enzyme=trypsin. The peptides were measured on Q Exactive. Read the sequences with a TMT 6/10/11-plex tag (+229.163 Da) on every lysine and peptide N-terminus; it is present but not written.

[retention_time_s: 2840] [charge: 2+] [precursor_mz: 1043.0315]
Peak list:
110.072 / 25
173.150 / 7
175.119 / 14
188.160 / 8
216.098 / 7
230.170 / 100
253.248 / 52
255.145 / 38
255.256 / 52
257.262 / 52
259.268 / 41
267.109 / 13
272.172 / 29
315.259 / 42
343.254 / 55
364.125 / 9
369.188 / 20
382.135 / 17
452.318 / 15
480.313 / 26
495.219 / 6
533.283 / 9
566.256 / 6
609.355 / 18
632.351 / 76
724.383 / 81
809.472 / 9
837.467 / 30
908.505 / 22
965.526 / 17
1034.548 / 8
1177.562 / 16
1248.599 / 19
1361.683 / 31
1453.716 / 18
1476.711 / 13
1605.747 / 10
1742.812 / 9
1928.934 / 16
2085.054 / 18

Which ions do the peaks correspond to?
175.119 y1 | 272.172 y2 | 533.283 y4 | 632.351 y5 | 1177.562 y11 | 1248.599 y12 | 1361.683 y13 | 1476.711 y14 | 1605.747 y15 | 1742.812 y16 | 343.254 b1 | 480.313 b2 | 609.355 b3 | 724.383 b4 | 837.467 b5 | 908.505 b6 | 965.526 b7 | 1453.716 b12 | 255.145 y2-NH3 | 369.188 y3-NH3 | 1034.548 b8-H2O | 315.259 a1 | 452.318 a2 | 809.472 a5 | 2085.054 parent | 216.098 internal SQ | 267.109 internal HE | 364.125 internal HED-H2O | 382.135 internal HED | 495.219 internal HEDL | 110.072 immonium H | 230.170 intact tag

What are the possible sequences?
LHEDLAGSSQADVFNPR, 99%